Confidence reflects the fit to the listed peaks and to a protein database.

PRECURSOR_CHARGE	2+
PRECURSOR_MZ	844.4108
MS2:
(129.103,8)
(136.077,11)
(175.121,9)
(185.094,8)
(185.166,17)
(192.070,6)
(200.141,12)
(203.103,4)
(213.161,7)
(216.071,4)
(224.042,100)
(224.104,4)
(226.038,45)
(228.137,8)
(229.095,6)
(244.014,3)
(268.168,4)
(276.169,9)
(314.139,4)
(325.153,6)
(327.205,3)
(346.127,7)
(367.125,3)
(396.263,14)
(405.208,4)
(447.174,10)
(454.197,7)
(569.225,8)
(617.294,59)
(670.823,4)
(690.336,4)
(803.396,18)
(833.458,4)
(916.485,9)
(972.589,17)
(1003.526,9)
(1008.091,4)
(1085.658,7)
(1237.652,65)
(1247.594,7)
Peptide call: VLNNDESLSVPDETR
Confidence in the match: secure
Mods: none | Calculated mass: 1686.8061 Da | Protein: HTH-type transcriptional regulator GanR (ganR, O07008) | Species: Bacillus subtilis | Neutral mass: 1686.807 Da | Stretches of unproven order: V1-L2, D5-E6, S9-V10, P11-D12
Peak labels:
175.121 y1 +R
276.169 y2 +T
405.208 y3 +E
617.294 y5 +PD
803.396 y7 +SV
916.485 y8 +L
1003.526 y9 +S
1247.594 y11 +DE
213.161 b2 +VL
327.205 b3 +N
185.166 a2
346.127 int DET

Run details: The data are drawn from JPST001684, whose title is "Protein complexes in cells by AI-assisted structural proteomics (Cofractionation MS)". The sample originates from Bacillus subtilis subsp. subtilis str. 168. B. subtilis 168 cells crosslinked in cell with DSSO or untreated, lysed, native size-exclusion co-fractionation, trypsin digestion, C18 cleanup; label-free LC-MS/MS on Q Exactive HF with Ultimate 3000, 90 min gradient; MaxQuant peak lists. Recorded for this sample: strain: 168. The sample was digested using trypsin.